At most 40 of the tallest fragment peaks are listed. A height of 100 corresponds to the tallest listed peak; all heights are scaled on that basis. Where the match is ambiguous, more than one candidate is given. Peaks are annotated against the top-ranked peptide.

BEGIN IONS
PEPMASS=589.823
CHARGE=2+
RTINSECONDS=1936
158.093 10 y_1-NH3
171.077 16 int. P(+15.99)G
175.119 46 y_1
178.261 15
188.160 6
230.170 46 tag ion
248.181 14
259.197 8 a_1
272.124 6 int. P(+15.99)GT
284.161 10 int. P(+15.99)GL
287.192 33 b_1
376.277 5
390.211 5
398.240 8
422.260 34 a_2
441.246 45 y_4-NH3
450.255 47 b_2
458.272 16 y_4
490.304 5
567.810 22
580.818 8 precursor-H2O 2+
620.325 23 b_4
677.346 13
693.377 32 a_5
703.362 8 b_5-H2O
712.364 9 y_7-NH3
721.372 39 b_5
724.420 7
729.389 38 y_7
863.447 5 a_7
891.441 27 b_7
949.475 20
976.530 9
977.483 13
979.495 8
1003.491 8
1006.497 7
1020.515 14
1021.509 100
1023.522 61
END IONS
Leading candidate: (+229.16)-GYP(+15.99)GTP(+15.99)GLR - 0.75 or another sequence or form - 0.25
Observed mass: 1177.631 Da

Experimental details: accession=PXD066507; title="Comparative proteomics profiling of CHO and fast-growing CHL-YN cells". Species of origin: Cricetulus griseus. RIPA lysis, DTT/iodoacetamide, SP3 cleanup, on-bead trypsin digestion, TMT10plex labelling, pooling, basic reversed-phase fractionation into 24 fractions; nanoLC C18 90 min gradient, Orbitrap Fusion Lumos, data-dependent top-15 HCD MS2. Recorded for this sample: tmt channels: CHO-K1-IgG cells, CHL-YN-IgG cells, lung tissue (triplicates); fraction: 24. The digest was prepared with trypsin. Spectra were acquired by HCD fragmentation; the instrument was Orbitrap Fusion Lumos.